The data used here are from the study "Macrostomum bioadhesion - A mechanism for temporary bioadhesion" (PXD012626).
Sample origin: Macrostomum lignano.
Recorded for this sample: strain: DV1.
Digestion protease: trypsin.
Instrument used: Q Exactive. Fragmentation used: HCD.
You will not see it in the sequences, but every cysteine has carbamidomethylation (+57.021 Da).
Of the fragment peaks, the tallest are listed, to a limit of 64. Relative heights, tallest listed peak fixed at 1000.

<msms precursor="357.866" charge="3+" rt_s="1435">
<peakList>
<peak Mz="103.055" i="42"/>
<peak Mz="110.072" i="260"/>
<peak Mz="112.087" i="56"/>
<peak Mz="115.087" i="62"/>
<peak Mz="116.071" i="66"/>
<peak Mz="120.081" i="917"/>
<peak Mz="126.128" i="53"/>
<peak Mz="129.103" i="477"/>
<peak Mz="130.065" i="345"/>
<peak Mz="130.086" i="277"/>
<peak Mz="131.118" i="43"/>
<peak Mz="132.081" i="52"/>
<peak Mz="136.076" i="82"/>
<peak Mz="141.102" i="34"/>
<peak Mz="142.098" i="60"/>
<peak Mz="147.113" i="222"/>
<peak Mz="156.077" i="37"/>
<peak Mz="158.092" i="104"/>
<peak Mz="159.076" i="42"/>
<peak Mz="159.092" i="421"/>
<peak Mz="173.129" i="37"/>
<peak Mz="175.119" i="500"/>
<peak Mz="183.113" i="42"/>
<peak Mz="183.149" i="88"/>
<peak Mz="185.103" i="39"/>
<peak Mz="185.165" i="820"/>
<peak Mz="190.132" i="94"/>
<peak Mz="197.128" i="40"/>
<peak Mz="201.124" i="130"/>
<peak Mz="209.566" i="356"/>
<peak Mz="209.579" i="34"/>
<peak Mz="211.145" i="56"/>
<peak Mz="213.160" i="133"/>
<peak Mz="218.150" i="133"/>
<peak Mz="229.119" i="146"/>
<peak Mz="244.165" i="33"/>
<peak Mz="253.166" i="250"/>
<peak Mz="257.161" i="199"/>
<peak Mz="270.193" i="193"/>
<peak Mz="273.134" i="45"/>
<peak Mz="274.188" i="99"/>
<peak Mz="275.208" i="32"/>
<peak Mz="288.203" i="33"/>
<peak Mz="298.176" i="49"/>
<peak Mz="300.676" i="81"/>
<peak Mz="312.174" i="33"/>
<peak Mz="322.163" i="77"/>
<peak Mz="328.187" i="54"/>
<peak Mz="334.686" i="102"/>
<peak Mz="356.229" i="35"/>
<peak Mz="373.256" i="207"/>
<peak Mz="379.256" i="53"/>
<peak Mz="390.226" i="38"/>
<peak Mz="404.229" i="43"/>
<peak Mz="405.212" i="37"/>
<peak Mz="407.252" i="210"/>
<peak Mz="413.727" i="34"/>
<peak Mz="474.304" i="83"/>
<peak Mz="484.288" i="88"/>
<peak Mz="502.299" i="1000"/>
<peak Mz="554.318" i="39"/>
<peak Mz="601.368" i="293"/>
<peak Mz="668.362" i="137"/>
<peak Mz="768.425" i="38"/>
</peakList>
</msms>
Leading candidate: IRHFNWAK (0.99)
Molecular formula: C51H74N16O10
Cleavages seen: 6 of 7
Observed mass: 1070.576 Da
Peaks accounted for:
immonium H 110.072
immonium R-NH3 112.087
immonium F 120.081
y1-H2O 129.103
y1-NH3 130.086
y1 147.113
immonium W 159.092
y2-NH3 201.124
y2 218.150
b2-NH3 253.166
b2 270.193
b5^2+ 334.686
a3 379.256
b3-NH3 390.226
y3 404.229
b3 407.252
b4 554.318
b5 668.362